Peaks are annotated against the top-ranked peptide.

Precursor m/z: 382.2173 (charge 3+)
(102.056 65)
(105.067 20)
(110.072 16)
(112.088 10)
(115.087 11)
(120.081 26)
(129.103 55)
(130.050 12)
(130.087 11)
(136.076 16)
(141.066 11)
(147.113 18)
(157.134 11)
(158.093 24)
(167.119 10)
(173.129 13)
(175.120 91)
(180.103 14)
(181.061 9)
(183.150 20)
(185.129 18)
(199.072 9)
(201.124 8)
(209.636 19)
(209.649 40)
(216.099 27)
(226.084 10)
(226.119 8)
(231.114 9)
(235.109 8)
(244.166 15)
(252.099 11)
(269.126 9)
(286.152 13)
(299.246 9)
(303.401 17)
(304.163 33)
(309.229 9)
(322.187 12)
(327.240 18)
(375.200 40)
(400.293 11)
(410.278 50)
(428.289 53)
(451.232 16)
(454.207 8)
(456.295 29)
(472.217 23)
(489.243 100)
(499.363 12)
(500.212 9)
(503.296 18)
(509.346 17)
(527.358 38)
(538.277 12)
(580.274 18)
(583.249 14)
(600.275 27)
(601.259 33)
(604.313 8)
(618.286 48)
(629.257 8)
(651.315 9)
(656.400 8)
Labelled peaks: y1 (175.120); y2 (304.163); y3 (375.200); y4 (489.243); y5 (618.286); b3 (327.240); b4 (428.289); b5 (527.358); b6 (656.400); y1-17 (158.093); y2-18 (286.152); y4-17 (472.217); y5-18 (600.275); y5-17 (601.259); b3-18 (309.229); b4-18 (410.278); b5-18 (509.346); a3 (299.246); a4 (400.293); a5 (499.363); int VT-28 (173.129); int VT (201.124); imm. E (102.056); imm. R-17 (112.088)
Proposed sequence: KVVTVENAER
Confidence: 99%
Mods: none
Calculated monoisotopic mass: 1143.6248 Da
Precursor error: +4.6 ppm
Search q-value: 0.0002
Protein: Isocitrate dehydrogenase (NAD(+)) 3 non-catalytic subunit gamma, isoform A (Idh3g, Q8MT18)
Residues: 193-202
Precursor neutral mass: 1143.630 Da
Peptide ends: one end was not made by the enzyme
Order not fixed by the main ion series: K1-V3

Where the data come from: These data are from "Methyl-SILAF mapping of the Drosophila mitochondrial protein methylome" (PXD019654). Biological source: Drosophila melanogaster. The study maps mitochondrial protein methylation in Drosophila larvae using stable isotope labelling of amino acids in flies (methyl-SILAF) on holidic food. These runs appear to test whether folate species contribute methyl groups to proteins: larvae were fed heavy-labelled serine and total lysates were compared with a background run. The proteins had been digested by trypsin. Fragmentation | HCD.